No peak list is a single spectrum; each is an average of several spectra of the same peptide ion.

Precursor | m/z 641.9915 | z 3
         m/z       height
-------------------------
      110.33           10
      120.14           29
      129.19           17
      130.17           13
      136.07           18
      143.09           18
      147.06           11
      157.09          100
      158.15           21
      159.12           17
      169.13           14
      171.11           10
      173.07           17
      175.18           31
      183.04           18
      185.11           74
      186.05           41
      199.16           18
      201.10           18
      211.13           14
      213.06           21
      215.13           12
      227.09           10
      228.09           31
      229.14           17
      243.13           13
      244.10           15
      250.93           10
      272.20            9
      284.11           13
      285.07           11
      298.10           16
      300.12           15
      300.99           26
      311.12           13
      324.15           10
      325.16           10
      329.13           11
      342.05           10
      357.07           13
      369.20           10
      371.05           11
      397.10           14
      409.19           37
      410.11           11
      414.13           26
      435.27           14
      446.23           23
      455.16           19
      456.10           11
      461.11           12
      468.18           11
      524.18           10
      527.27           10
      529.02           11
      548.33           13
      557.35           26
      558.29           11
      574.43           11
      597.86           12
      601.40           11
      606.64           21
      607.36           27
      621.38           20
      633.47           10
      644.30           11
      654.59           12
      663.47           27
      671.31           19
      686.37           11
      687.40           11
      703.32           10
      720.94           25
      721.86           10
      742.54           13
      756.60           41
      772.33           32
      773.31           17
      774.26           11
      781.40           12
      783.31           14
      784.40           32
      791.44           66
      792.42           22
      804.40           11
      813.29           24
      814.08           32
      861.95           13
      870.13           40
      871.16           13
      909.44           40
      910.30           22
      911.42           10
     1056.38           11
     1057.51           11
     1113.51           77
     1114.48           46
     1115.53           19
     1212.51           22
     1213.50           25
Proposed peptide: ALLN(deam)ADLVGFHTFDYAR
ID confidence: 0.99
Elemental formula: C89H130N22O26
Monoisotopic mass: 1922.9527 Da
Matched intensity: 42%
Residues the ladder does not order: A1-L2, Y15-A16
Labelled peaks: 120.14 is imm(F); 136.07 is imm(Y); 157.09 is a2 or y1-H2O; 175.18 is y1; 185.11 is b2; 228.09 is y2-H2O; 298.10 is b3; 409.19 is y3; 410.11 is y3 iso1; 524.18 is y4; 529.02 is y8 2+; 557.35 is y9 2+; 663.47 is y11 2+; 671.31 is y5; 720.94 is y12 2+; 756.60 is y13 2+; 772.33 is y6; 773.31 is y6 iso1; 814.08 is y14 2+; 870.13 is y15 2+; 909.44 is y7; 910.30 is y7 iso1; 1056.38 is y8; 1113.51 is y9; 1114.48 is y9 iso1; 1212.51 is y10

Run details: Sample: Zea mays. The fragmentation method was HCD. Fragment tolerance: 0.5 m/z.